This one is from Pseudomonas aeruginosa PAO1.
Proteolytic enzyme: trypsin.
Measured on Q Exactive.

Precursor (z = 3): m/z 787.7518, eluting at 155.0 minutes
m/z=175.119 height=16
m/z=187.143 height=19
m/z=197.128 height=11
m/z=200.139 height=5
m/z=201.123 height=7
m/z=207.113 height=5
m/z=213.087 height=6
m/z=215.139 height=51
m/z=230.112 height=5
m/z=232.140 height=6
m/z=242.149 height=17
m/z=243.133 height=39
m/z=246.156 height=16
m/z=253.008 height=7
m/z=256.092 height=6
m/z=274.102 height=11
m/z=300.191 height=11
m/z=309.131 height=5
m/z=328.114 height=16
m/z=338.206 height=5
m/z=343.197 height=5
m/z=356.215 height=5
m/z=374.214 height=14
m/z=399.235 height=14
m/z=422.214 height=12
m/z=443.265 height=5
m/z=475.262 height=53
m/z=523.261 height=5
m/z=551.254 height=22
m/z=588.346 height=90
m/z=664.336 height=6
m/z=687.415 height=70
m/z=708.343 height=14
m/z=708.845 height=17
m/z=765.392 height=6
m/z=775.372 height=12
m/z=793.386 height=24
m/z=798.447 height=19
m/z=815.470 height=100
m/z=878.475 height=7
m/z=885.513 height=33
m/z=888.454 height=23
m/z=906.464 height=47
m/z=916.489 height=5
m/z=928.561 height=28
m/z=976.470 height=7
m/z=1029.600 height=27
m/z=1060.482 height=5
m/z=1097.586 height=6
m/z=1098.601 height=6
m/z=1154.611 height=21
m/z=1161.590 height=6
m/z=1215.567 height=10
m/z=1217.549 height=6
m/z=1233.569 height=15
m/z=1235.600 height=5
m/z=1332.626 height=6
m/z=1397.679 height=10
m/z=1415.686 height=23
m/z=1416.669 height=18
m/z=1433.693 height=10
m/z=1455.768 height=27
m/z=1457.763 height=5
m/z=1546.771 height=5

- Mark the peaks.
  815.47 -> y7, 588.35 -> y5, 687.42 -> y6, 475.26 -> y4, 215.14 -> a2, 906.46 -> b8, 243.13 -> b2, 928.56 -> y8, 1455.77 -> y13, 1029.60 -> y9, 793.39 -> b7, 888.45 -> b8-H2O, 1415.69 -> b13-H2O, 798.45 -> y7-NH3, 1416.67 -> b13-NH3, 708.85 -> b13-H2O^2 iso1, 242.15 -> internal-IQ, 328.11 -> internal-PDD, 175.12 -> y1, 246.16 -> y2, 1233.57 -> b11, 374.21 -> y3, 708.34 -> b13-H2O^2, 399.24 -> y7-H2O^2, 422.21 -> internal-GNHI, 775.37 -> b7-H2O, 1433.69 -> b13, 1215.57 -> b11-H2O, 201.12 -> internal-VT, 878.48 -> a8, 1332.63 -> b12, 765.39 -> a7, 213.09 -> internal-PD, 356.22 -> b3, 343.20 -> internal-TIQ, 309.13 -> internal-GNH, 338.21 -> b3-H2O, 1546.77 -> b14, 230.11 -> internal-TQ

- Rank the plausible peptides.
  ELIEGNHIPDDVTIQVLTQAR
Posterior probability: 99%

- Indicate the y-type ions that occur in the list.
  y1, y2, y3, y4, y5, y6, y7, y8, y9 and y13.

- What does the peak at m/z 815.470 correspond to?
  The peak at m/z 815.470 is y7: the last 7 residues (QVLTQAR), charge 1+.

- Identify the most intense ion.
  m/z 815.470 is due to y7, that is, the last 7 residues (QVLTQAR), charge 1+.